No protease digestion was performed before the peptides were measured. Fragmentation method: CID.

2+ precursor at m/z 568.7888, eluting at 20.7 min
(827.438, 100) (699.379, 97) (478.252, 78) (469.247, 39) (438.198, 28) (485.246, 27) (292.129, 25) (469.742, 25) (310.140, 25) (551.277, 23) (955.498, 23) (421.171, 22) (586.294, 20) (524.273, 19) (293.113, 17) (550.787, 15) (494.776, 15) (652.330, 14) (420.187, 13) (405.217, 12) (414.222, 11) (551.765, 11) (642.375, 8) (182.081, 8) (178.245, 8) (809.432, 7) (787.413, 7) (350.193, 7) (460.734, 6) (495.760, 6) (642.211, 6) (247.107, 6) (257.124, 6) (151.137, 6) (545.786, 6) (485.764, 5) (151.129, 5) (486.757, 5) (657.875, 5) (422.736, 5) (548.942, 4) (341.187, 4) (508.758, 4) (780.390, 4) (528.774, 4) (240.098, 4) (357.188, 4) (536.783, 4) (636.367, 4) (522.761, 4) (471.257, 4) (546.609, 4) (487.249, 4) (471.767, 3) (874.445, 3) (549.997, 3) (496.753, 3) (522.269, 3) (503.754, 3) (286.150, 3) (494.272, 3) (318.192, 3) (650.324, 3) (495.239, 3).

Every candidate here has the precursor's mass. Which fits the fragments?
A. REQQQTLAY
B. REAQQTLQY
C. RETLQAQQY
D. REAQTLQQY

D

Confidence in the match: 99%
Interpreted peaks: 827.438 -> b7 | 699.379 -> b6 | 478.252 -> b8++ | 469.247 -> b8-H2O++ | 438.198 -> y3 | 485.246 -> b4 | 292.129 -> y2-H2O | 469.742 -> b8-NH3++ | 310.140 -> y2 | 551.277 -> y4 | 955.498 -> b8 | 421.171 -> y3-NH3 | 586.294 -> b5 | 293.113 -> y2-NH3 | 652.330 -> y5 | 420.187 -> y3-H2O | 405.217 -> b7-H2O++ | 414.222 -> b7++ | 182.081 -> y1 | 809.432 -> b7-H2O | 350.193 -> b6++ | 257.124 -> int. QQ | 341.187 -> b6-H2O++ | 780.390 -> y6 | 357.188 -> b3 | 471.257 -> int. QTLQ | 286.150 -> b2